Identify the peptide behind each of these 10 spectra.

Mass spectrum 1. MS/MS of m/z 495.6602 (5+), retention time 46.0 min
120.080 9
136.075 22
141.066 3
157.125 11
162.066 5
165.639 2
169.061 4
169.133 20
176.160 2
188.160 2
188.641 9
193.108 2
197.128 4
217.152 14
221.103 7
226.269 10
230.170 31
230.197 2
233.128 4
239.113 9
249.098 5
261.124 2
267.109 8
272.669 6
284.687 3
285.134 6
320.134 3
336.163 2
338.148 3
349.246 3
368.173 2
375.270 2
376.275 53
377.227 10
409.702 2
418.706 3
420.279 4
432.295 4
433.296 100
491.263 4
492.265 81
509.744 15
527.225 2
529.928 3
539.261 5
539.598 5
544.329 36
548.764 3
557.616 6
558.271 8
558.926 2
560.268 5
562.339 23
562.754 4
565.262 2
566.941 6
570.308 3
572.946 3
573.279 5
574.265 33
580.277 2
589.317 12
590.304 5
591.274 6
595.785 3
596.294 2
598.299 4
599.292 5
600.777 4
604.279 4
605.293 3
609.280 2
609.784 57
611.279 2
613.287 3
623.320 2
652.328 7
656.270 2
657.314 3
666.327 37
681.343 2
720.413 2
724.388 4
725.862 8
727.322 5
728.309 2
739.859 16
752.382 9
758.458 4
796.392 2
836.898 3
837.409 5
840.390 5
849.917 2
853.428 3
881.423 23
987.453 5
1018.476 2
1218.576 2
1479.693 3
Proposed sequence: (+229.16)-FDPYEHEALFHTPVEGK(+229.16)
Certainty: 0.99
Mass error: -1.5 ppm
Explained intensity: 77%
Observed mass: 2473.265 Da
Marked peaks:
  120.080 imm F
  136.075 imm Y
  169.133 internal PV-CO
  188.641 y1++
  197.128 internal PV
  217.152 y2++
  221.103 internal HT-H2O
  230.170 intact tag
  233.128 internal PY-CO
  239.113 internal HT
  249.098 internal EH-H2O
  261.124 internal PY
  267.109 internal EH
  272.669 y3-H2O++
  285.134 internal FH
  320.134 internal HEA-H2O
  336.163 internal HTP
  338.148 internal HEA
  349.246 a1
  376.275 y1
  433.296 y2
  492.265 b2
  509.744 b6++
  527.225 internal PYEH
  539.261 b11+++
  539.598 b11+++ iso1
  544.329 y3-H2O
  562.339 y3
  565.262 b7-H2O++
  572.946 b12+++
  573.279 b12+++ iso1
  574.265 b7++
  589.317 b3
  600.777 b8-H2O++
  605.293 b13+++
  609.784 b8++
  656.270 internal PYEHE
  657.314 b9-H2O++
  666.327 b9++
  724.388 a4
  739.859 b10++
  752.382 b4
  758.458 y5
  853.428 a5
  881.423 b5
  1018.476 b6

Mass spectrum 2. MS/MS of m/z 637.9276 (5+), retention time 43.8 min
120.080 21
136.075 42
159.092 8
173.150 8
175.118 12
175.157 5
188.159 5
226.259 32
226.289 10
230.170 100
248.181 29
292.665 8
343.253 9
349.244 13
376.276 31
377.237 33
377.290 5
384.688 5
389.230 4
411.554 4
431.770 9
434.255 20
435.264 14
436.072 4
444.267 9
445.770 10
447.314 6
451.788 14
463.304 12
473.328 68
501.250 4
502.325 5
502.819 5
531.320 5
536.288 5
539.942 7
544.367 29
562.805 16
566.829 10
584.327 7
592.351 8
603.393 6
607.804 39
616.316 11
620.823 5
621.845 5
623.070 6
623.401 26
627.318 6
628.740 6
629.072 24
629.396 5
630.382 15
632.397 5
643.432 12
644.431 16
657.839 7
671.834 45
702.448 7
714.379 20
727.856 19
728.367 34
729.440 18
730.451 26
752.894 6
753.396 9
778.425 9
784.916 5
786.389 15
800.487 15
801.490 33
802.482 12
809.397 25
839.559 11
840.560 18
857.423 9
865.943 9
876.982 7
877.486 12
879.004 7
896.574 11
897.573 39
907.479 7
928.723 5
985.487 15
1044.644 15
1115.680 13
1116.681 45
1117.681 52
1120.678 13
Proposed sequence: (+229.16)-VDERPC(+57.02)IDQLLYSQDK(+229.16)HEYYR
Certainty: 0.90
Mass error: -0.0 ppm
Explained intensity: 26%
Observed mass: 3184.602 Da
Marked peaks:
  136.075 imm Y
  175.118 y1
  230.170 intact tag
  444.267 b2
  501.250 y3
  539.942 y10+++
  562.805 y6++
  607.804 b8++
  671.834 b9++
  727.856 y9++
  728.367 b10++
  784.916 b11++
  809.397 y10++
  857.423 y11-NH3++
  865.943 y11++

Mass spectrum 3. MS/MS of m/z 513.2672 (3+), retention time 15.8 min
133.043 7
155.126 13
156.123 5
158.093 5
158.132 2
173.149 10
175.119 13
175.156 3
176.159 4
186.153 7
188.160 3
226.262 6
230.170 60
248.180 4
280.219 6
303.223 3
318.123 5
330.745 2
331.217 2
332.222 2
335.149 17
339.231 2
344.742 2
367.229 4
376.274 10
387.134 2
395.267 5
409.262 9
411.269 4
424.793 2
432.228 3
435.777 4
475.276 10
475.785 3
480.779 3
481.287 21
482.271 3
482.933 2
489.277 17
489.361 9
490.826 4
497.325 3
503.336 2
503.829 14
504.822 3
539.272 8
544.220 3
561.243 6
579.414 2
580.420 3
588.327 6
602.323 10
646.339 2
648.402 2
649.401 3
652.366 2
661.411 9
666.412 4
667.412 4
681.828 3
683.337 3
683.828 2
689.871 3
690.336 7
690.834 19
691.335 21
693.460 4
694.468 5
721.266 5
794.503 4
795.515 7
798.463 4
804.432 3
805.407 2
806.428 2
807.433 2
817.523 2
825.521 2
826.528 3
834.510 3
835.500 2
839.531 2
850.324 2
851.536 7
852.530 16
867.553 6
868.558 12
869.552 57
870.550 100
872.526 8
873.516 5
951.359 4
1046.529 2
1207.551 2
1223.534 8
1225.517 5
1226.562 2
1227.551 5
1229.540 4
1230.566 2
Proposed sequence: (+229.16)-K(+229.16)TEC(+57.02)PEC(+57.02)R
Certainty: 0.90
Mass error: +0.2 ppm
Explained intensity: 22%
Observed mass: 1536.780 Da
Marked peaks:
  133.043 imm C(cam)
  158.093 y1-NH3
  175.119 y1
  230.170 intact tag
  318.123 y2-NH3
  335.149 y2
  344.742 b2++
  409.262 b3++
  489.277 b4++
  544.220 y4-NH3
  561.243 y4
  602.323 b6++
  721.266 y5
  817.523 b3
  850.324 y6
  951.359 y7

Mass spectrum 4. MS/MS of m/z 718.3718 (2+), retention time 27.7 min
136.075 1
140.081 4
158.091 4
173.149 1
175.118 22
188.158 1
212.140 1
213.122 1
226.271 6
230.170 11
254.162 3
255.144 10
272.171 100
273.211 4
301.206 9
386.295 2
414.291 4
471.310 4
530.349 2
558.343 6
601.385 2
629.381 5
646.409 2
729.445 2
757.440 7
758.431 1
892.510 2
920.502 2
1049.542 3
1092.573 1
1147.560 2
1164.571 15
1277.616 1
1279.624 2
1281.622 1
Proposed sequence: (+229.16)-ALGSAQYEDPR
Certainty: 0.99
Mass error: -1.1 ppm
Explained intensity: 90%
Observed mass: 1434.729 Da
Marked peaks:
  136.075 imm Y
  158.091 y1-NH3
  175.118 y1
  230.170 intact tag
  254.162 y2-H2O
  255.144 y2-NH3
  272.171 y2
  273.211 a1
  301.206 b1
  386.295 a2
  414.291 b2
  471.310 b3
  530.349 a4
  558.343 b4
  601.385 a5
  629.381 b5
  729.445 a6
  757.440 b6
  892.510 a7
  920.502 b7
  1049.542 b8
  1164.571 b9

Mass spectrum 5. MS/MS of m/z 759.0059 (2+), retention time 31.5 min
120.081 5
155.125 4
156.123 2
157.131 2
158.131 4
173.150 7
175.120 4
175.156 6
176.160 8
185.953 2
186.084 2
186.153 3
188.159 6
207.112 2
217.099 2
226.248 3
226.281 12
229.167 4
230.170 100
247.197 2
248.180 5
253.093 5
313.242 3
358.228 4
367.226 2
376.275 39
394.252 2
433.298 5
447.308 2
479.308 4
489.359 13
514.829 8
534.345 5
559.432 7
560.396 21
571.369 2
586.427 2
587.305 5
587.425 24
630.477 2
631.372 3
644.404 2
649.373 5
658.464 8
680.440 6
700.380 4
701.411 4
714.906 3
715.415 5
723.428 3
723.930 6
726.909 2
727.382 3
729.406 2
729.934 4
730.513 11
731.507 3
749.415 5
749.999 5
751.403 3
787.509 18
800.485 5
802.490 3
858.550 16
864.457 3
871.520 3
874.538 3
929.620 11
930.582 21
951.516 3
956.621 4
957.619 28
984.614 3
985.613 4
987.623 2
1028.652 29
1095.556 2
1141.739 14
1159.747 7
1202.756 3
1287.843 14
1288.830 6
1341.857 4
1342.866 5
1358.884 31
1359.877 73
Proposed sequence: (+229.16)-K(+229.16)AEAVALK(+229.16)
Certainty: 0.99
Mass error: +1.0 ppm
Explained intensity: 51%
Observed mass: 1515.997 Da
Marked peaks:
  230.170 intact tag
  376.275 y1
  479.308 b5++
  489.359 y2
  514.829 b6++
  559.432 a1
  560.396 y3
  571.369 b7++
  587.425 b1
  630.477 a2
  658.464 b2
  730.513 y5
  749.999 p-H2O++
  787.509 b3
  858.550 b4
  929.620 a5
  930.582 y7
  957.619 b5
  1028.652 b6
  1141.739 b7

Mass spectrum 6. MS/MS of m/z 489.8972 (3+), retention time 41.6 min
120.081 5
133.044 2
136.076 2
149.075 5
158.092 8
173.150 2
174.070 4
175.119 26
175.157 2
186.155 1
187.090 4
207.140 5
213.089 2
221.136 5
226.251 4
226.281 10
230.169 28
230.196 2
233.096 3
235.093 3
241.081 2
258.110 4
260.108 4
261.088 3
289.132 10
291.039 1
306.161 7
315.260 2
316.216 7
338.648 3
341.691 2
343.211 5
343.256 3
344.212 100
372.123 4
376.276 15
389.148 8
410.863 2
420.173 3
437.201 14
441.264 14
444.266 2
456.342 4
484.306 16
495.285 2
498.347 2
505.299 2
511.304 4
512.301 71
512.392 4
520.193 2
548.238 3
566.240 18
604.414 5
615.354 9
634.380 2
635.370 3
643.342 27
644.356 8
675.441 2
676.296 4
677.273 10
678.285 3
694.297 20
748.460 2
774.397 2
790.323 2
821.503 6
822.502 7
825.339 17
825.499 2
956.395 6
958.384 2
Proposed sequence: (+229.16)-NPAMMQEMMR
Certainty: 0.99
Mass error: -0.5 ppm
Explained intensity: 71%
Observed mass: 1466.670 Da
Marked peaks:
  158.092 y1-NH3
  175.119 y1
  230.169 intact tag
  233.096 internal EM-CO
  258.110 internal QE
  260.108 internal MQ
  261.088 internal EM
  289.132 y2-NH3
  306.161 y2
  316.216 a1
  338.648 y5-H2O++
  344.212 b1
  389.148 internal MQE
  420.173 y3-NH3
  437.201 y3
  441.264 b2
  484.306 a3
  512.301 b3
  548.238 y4-H2O
  566.240 y4
  643.342 b4
  676.296 y5-H2O
  677.273 y5-NH3
  694.297 y5
  825.339 y6

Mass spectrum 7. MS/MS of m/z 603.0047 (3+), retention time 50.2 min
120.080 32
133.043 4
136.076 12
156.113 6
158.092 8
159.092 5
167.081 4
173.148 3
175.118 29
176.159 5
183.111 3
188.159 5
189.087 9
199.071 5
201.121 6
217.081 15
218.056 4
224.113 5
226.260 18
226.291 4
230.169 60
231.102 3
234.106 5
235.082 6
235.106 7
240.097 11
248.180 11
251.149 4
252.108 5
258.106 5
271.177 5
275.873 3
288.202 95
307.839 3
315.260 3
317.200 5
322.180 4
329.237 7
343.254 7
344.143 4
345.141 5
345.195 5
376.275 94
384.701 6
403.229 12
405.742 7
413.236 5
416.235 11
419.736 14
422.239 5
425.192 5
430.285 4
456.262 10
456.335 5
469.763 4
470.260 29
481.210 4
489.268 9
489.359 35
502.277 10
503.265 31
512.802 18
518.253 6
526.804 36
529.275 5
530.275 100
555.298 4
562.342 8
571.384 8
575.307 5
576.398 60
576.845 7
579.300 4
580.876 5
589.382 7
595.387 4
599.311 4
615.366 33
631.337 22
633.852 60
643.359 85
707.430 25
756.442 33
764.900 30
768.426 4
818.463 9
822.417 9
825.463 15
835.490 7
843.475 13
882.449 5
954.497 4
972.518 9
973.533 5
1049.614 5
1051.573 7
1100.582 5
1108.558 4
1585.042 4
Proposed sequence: (+229.16)-DANILSEQMSLK(+229.16)
Certainty: 0.99
Mass error: -2.2 ppm
Explained intensity: 40%
Observed mass: 1805.992 Da
Marked peaks:
  230.169 intact tag
  317.200 a1
  345.141 internal SEQ
  345.195 b1
  376.275 y1
  416.235 b2
  489.359 y2
  502.277 a3
  530.275 b3
  615.366 a4
  643.359 b4
  707.430 y4
  756.442 b5
  818.463 y5-NH3
  825.463 b6-H2O
  835.490 y5
  843.475 b6
  954.497 b7-H2O
  972.518 b7
  1051.573 y7
  1100.582 b8

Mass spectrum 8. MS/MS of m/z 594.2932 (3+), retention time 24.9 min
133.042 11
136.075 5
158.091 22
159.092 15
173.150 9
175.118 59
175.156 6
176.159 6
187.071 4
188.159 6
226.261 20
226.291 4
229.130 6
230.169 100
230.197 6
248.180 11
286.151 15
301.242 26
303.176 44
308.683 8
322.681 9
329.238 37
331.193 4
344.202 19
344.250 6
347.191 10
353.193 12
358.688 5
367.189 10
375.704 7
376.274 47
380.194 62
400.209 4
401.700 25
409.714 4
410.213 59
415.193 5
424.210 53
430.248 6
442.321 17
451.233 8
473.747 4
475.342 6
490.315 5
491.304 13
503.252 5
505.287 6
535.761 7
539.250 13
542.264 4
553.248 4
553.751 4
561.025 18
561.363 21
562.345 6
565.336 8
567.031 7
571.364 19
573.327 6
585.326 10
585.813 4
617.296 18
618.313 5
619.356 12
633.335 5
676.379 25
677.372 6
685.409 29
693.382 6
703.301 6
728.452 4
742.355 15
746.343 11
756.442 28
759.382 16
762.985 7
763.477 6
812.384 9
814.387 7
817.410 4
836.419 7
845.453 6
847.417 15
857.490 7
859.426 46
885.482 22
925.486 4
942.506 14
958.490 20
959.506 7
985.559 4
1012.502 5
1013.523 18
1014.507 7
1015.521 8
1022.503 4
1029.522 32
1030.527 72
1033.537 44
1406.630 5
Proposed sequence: (+229.16)-REEDWC(+57.02)GGADK(+229.16)
Certainty: 0.99
Mass error: -2.1 ppm
Explained intensity: 23%
Observed mass: 1779.858 Da
Marked peaks:
  133.042 imm C(cam)
  159.092 imm W
  230.169 intact tag
  322.681 b3++
  376.274 y1
  380.194 b4++
  491.304 y2
  553.248 b6++
  553.751 b6++ iso1
  562.345 y3
  619.356 y4
  676.379 y5
  703.301 b10++
  742.355 b4-NH3
  759.382 b4
  836.419 y6

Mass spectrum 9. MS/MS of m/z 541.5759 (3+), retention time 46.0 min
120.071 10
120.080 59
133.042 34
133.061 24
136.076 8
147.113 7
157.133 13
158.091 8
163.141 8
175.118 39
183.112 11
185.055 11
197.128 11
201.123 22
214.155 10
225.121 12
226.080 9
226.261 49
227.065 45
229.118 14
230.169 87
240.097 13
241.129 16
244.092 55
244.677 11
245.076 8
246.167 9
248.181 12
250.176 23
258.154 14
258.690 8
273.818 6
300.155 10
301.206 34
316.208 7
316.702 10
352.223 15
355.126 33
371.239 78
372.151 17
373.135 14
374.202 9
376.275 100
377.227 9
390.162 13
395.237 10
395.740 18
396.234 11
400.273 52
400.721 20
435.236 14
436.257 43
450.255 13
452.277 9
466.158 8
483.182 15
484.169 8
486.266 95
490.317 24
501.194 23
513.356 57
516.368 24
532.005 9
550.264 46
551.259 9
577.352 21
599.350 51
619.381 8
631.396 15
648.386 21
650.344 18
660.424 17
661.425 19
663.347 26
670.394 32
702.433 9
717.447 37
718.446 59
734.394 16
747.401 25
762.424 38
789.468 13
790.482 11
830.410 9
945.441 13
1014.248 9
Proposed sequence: (+42.01)-SDQQLDC(+57.02)ALDLM(+15.99)R
Certainty: 0.90
Mass error: -1.1 ppm
Explained intensity: 28%
Observed mass: 1621.706 Da
Marked peaks:
  133.042 imm C(cam)
  158.091 y1-NH3
  175.118 y1
  227.065 b2-H2O
  245.076 b2
  258.154 y2-CH4SO
  355.126 b3-H2O
  371.239 y3-CH4SO
  373.135 b3
  435.236 y3
  483.182 b4-H2O
  484.169 b4-NH3
  486.266 y4-CH4SO
  501.194 b4
  550.264 y4
  599.350 y5-CH4SO
  663.347 y5
  945.441 y8-CH4SO

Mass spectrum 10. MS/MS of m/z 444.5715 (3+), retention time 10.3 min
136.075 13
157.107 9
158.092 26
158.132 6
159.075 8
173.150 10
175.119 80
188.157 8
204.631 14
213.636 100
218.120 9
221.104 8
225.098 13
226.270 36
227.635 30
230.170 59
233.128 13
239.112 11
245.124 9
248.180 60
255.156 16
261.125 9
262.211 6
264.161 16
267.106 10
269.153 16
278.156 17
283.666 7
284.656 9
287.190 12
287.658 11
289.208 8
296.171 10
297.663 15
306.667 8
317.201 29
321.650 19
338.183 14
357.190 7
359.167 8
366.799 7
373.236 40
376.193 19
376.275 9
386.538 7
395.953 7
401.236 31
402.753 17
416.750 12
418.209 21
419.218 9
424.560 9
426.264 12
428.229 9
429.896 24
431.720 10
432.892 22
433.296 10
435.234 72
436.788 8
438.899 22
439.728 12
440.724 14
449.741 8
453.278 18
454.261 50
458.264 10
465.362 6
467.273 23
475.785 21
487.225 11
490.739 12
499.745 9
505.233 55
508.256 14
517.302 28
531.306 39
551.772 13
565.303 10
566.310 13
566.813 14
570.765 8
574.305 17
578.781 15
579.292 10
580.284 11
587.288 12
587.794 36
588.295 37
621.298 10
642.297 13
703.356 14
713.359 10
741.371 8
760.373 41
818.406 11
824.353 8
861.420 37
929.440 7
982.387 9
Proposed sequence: (+229.16)-SHTGERPYR
Certainty: 0.99
Mass error: -1.4 ppm
Explained intensity: 38%
Observed mass: 1330.693 Da
Marked peaks:
  136.075 imm Y
  157.107 y1-H2O
  158.092 y1-NH3
  175.119 y1
  218.120 y3++
  227.635 b2++
  230.170 intact tag
  269.153 b3-H2O++
  278.156 b3++
  287.658 y4-NH3++
  289.208 a1
  296.171 y4++
  297.663 b4-H2O++
  306.667 b4++
  317.201 b1
  338.183 y2
  418.209 y3-NH3
  426.264 a2
  435.234 y3
  438.899 p-NH3+++
  439.728 y7++
  440.724 b6-NH3++
  454.261 b2
  499.745 y8-NH3++
  508.256 y8++
  574.305 y4-NH3
  579.292 b8++
  703.356 y5-NH3
  741.371 b5
  760.373 y6-NH3
  861.420 y7-NH3

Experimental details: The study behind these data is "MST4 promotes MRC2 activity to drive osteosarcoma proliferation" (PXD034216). Organism(s): Homo sapiens. The study examines how the kinase MST4 drives osteosarcoma cell proliferation. SaOS-2 osteosarcoma cells overexpressing MST4 were compared with empty-vector control cells (three dish replicates each) by TMT-labelled quantitative proteomics, with follow-up PRM validation and siRNA knockdown of candidate proteins. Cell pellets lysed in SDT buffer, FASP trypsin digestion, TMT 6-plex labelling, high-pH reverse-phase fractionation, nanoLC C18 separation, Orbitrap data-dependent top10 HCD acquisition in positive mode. Recorded for this sample: strain: SaOS-2; material: osteosarcoma cells; tmt mix: MST4 overexpression and empty vector control, three replicates each. Proteolysis: trypsin. Acquisition: HCD on Orbitrap Fusion.